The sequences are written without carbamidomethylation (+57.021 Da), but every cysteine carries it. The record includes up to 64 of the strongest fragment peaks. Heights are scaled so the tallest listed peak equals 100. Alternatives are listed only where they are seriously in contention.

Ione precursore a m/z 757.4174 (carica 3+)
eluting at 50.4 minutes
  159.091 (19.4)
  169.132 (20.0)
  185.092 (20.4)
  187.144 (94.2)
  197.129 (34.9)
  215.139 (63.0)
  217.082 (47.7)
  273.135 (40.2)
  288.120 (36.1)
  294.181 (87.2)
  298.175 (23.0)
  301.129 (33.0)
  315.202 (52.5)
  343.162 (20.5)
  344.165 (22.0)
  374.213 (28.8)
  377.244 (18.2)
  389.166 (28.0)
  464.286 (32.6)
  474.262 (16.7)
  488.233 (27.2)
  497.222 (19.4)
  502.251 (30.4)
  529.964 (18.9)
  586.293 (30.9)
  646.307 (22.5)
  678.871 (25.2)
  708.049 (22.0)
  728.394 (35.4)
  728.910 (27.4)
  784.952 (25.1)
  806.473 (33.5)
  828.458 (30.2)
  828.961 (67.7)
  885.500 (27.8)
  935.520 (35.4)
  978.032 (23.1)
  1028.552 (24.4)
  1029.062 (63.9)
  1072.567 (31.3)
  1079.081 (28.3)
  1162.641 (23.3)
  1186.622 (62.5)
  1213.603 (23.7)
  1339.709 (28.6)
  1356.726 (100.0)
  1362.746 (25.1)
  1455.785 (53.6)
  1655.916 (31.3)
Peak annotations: y2 at 294.181; y4 at 464.286; y7 at 806.473; y8 at 935.520; y9 at 1072.567; y10 at 1186.622; y12 at 1356.726; y12^2 at 678.871; y13 at 1455.785; y13^2 at 728.394; y15 at 1655.916; y15^2 at 828.458; y18^2 at 978.032; y19^2 at 1028.552; y20^2 at 1079.081; b2 at 215.139; b5 at 502.251; y12-NH3 at 1339.709; b2-H2O at 197.129; b3-H2O at 298.175; a2 at 187.144; TD internal at 217.082; TDA internal at 288.120; TTDA internal at 389.166
First choice: ITTDALSLVGINHETQLGIFK (0.99)
PTMs: none; Formula: C102H168N26O32; Monoisotopic mass: 2269.2318 Da; Error: -0.6 ppm; Explained intensity: 59%; Bond coverage: 13 of 20; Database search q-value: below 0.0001; Protein's organism: Saccharomyces cerevisiae; Order not fixed by the main ion series: D4-A5, S7-L8, G10-I11, T15-L17, G18-I19, F20-K21

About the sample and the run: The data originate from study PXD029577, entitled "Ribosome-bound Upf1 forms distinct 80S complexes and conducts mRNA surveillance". Organism of origin: Saccharomyces cerevisiae. Conditions of this sample: method: Orbitrap Fusion Lumos, C-terminal FLAG tag dataset. Digestion of the proteins employed trypsin.